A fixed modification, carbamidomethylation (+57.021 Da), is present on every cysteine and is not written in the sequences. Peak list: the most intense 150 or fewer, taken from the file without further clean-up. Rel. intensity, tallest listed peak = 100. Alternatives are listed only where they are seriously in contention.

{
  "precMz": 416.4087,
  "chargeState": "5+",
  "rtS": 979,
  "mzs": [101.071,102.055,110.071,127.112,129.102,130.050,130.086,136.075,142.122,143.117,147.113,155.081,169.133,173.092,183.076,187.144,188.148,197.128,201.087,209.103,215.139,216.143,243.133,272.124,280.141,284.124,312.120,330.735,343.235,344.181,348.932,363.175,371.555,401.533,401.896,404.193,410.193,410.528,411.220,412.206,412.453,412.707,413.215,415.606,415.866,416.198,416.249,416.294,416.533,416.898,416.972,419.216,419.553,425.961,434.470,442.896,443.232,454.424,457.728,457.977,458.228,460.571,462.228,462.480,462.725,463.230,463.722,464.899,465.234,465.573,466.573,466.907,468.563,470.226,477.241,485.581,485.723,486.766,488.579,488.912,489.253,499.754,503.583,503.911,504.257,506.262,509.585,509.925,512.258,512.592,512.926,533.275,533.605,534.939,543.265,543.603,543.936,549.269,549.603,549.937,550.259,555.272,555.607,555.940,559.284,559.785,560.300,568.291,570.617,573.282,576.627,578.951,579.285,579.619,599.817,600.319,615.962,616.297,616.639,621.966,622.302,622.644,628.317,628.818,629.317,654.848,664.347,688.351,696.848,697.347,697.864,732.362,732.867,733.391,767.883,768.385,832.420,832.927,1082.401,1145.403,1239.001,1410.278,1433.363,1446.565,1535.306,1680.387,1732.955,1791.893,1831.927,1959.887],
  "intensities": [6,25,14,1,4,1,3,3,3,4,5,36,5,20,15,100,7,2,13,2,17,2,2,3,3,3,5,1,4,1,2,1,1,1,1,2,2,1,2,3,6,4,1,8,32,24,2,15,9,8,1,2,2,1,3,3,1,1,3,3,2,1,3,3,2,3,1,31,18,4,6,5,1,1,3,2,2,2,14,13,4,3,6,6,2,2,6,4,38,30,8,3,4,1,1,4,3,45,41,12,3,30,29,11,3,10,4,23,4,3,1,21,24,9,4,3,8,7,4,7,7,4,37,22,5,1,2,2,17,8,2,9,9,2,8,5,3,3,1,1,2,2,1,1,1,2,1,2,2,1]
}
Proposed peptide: TIEAEAAHGTVTRHYREH - 99%
Modified residues: none
Monoisotopic mass: 2077.0089 Da
Share of listed intensity explained: 55%
Source protein: Isocitrate dehydrogenase [NADP], mitochondrial (IDH2, P48735)
Precursor neutral mass: 2077.007 Da
Peaks accounted for: 102.055 is immonium E, 110.071 is immonium H, 136.075 is immonium Y, 173.092 is EA-CO internal, 183.076 is EA-H2O internal, 187.144 is a2+, 188.148 is a2+ isotope, 197.128 is b2-H2O+, 201.087 is EA internal, 209.103 is AH internal, 215.139 is b2+, 216.143 is b2+ isotope, 243.133 is IE internal, 272.124 is AEA internal, 280.141 is AAH internal, 344.181 is b3+, 412.206 is b8++, 419.216 is y10+++, 419.553 is y10+++ isotope, 464.899 is y11+++, 465.234 is y11+++ isotope, 488.579 is y12+++, 488.912 is y12+++ isotope, 499.754 is y7++, 512.258 is y13+++, 512.592 is y13+++ isotope, 512.926 is y13+++ 2nd isotope, 555.272 is y14+++, 555.607 is y14+++ isotope, 555.940 is y14+++ 2nd isotope, 578.951 is y15+++, 579.285 is y15+++ isotope, 579.619 is y15+++ 2nd isotope, 621.966 is y16+++, 622.302 is y16+++ isotope, 628.317 is y10++, 628.818 is y10++ isotope, 629.317 is y10++ 2nd isotope, 696.848 is y11++, 697.347 is y11++ isotope, 732.362 is y12++, 732.867 is y12++ isotope, 767.883 is y13++, 768.385 is y13++ isotope

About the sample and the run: Sample species: Homo sapiens. Precursor fragmentation: HCD.